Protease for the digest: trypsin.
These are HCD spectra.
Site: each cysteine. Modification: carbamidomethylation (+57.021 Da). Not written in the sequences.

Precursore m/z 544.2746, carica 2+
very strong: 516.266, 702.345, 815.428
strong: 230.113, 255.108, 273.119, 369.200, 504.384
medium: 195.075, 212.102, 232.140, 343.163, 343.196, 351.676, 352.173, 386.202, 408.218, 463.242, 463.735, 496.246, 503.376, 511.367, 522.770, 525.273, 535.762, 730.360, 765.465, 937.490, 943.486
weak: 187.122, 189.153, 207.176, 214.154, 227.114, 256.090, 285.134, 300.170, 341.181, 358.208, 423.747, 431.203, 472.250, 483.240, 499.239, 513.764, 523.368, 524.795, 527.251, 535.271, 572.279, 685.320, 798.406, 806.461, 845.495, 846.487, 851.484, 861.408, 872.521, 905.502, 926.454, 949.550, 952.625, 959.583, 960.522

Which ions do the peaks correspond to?
232.140: y2 +GR
369.200: y3 +H
516.266: y4 +F
702.345: y5 +W
351.676: y5++
815.428: y6 +L
408.218: y6++
943.486: y7 +Q
472.250: y7++
273.119: b2 +(carb)-TQ
386.202: b3 +L
572.279: b4 +W
352.173: y3-NH3
499.239: y4-NH3
685.320: y5-NH3
343.163: y5-NH3++
798.406: y6-NH3
926.454: y7-NH3
463.735: y7-NH3++
255.108: b2-H2O
256.090: b2-NH3
358.208: a3
535.271: prec-H2O++
535.762: prec-NH3++
285.134: internal FH
300.170: internal LW

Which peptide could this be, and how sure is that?
(carb)-TQLWFHGR 0.99